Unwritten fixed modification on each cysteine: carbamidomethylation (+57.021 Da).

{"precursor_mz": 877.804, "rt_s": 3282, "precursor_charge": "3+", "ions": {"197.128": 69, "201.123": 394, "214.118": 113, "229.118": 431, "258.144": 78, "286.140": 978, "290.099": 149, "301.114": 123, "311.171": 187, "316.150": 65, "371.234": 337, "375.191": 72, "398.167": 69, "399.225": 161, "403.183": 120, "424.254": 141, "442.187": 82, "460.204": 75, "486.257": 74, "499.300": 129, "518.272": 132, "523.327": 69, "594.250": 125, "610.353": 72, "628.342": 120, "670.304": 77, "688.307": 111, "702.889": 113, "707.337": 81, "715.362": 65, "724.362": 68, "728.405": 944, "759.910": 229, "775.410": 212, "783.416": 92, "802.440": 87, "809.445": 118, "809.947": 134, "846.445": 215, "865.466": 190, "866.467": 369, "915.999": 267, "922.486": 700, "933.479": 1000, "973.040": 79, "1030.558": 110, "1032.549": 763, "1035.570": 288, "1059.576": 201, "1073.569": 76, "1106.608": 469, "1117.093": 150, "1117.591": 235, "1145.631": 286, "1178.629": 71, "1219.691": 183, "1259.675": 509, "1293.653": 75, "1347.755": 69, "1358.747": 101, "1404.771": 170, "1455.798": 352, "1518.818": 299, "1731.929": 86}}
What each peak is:
y_6 518.27
y_8 +PL 728.41
y_9 +H 865.47
y_10 +G 922.49
y_11 +I 1035.57
y_12 +A 1106.61
y_13 +I 1219.69
y_13++ 610.35
y_15 +GA 1347.76
y_16 +G 1404.77
y_16++ 702.89
y_17 +N 1518.82
y_17++ 759.91
y_18++ +V 809.45
y_19 +N 1731.93
y_19++ 866.47
y_20++ +V 916.00
y_23++ +SDI 1073.57
y_24++ +S 1117.09
b_2 +DL 229.12
b_3 +G 286.14
b_4 +I 399.23
b_5 +S 486.26
b_7-H2O 670.30
a_2 201.12
a_3 258.14
internal VN 214.12
internal SSD 290.10
internal SDI 316.15
internal ISSD 403.18
y_18++ M+1 809.95
y_24++ M+1 1117.59
Match: DLGISSDIVNVNGGAIAIGHPLGASGAR - 0.99
Modified residues: none | Calculated mass: 2630.3776 Da | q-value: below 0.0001 | From protein: Probable acetyl-CoA acetyltransferase (atoB, Q0RDD4) | Position in protein: 330-357 | Observed mass: 2630.390 Da | Stretches of unproven order: D1-L2, S6-I8, G14-A15, P21-L22, G23-R28

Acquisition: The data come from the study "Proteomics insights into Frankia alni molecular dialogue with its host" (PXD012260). The sample comes from Frankia alni ACN14a. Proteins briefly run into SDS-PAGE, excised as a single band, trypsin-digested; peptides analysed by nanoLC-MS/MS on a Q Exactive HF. Sample conditions: strain: ACN14a. Protease used: trypsin.